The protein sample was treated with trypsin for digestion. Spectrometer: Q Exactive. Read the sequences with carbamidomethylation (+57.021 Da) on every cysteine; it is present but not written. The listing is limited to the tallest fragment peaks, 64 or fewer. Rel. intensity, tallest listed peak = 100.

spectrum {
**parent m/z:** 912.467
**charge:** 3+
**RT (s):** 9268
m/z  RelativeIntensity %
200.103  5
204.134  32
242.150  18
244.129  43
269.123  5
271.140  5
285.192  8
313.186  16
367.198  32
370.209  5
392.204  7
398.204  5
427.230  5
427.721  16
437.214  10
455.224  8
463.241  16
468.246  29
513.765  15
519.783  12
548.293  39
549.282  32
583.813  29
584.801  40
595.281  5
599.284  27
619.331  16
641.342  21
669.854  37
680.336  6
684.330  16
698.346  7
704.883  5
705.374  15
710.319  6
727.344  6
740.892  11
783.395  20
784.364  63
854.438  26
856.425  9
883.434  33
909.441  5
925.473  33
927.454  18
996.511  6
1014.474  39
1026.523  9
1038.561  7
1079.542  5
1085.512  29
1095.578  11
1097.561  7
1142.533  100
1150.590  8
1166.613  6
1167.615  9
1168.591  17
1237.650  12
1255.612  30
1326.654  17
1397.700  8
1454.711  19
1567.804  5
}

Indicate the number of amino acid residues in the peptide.
The peptide is 31 residues long.

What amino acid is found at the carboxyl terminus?
K, lysine.

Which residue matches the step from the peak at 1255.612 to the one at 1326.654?
It works out to 71.042, which fits alanine (A) (residue mass 71.037).

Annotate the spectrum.
y2 at 204.13, y3 at 367.20, y4 at 468.25, y6 at 727.34, y7 at 784.36, y8 at 883.43, y9 at 1014.47, y10 at 1085.51, y11 at 1142.53, y12 at 1255.61, y13 at 1326.65, y14 at 1397.70, y15 at 1454.71, y16 at 1567.80, b3 at 244.13, b5 at 398.20, b6 at 455.22, b8 at 599.28, b9 at 698.35, b11 at 856.43, b12 at 927.45, b13 at 1026.52, b14 at 1097.56, b15 at 1168.59, y6-NH3 at 710.32, b6-H2O at 437.21, b9-H2O at 680.34, b12-H2O at 909.44, b14-H2O at 1079.54, b15-H2O at 1150.59, a5 at 370.21, a6 at 427.23, int(GAA) at 200.10, int(AAV) at 242.15, int(PGGG) at 269.12, int(AAVA) at 313.19

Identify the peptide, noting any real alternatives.
TAAPGGGSVSAAVAALGAALGAMVGQMTYGK - secure, 99%